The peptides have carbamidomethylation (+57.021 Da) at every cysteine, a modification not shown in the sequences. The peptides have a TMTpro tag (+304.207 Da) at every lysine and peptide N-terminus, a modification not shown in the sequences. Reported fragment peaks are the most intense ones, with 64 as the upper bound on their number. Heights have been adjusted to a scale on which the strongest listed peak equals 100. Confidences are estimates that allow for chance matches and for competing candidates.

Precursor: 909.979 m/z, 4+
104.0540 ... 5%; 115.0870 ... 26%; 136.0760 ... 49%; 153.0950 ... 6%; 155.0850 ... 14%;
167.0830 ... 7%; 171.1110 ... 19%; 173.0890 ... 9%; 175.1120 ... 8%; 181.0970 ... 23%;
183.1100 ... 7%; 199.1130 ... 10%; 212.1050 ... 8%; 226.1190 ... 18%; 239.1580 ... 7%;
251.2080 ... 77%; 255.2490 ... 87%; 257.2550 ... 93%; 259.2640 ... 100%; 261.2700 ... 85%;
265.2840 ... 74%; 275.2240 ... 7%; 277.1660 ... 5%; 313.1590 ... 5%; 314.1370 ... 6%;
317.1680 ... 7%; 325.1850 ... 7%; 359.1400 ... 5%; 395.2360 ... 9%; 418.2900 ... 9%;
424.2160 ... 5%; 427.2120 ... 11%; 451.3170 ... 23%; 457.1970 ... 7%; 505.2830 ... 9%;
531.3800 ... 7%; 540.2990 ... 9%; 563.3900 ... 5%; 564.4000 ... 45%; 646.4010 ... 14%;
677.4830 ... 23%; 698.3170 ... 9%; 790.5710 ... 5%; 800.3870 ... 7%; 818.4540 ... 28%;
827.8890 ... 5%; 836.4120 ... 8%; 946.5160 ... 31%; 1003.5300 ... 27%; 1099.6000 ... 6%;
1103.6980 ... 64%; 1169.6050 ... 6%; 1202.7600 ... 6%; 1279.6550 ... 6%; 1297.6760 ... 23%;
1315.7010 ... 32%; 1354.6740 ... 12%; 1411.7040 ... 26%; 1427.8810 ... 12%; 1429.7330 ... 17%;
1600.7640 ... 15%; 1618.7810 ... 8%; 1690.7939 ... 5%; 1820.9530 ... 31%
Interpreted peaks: 451.32 -> y(1); 564.40 -> y(2); 677.48 -> y(3); 790.57 -> y(4); 1103.70 -> y(7); 1202.76 -> y(8); 1427.88 -> y(10); 531.38 -> b(2); 646.40 -> b(3); 818.45 -> b(5); 946.52 -> b(6); 1003.53 -> b(7); 1315.70 -> b(10); 1429.73 -> b(12); 1297.68 -> b(10)-18; 1354.67 -> b(11)-18; 1411.70 -> b(12)-18; 1600.76 -> b(14)-17; 325.19 -> int. PQV; 424.22 -> int. PTPQ; 540.30 -> int. PTDLL; 104.05 -> immonium M; 136.08 -> immonium Y
Match: LLDGDQGPNTGGMGAYCPTPQVPTDLLLK
Conf.: 0.99
Observed mass: 3635.887 Da | Residues the ladder does not order: L1-L2, G4-D5, P8-T10, M13-T19, P20-Q21, P23-D25

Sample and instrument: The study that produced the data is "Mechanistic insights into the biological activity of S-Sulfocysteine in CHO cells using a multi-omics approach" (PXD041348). The analysed material came from Cricetulus griseus. Conditions of this sample: run type: fraction series; strain: CHO-K1 GS; material: cells; extract: tryptic peptides, high pH reversed-phase fraction; fraction: fraction 3. Enzyme: trypsin. The peptides were measured on timsTOF Pro.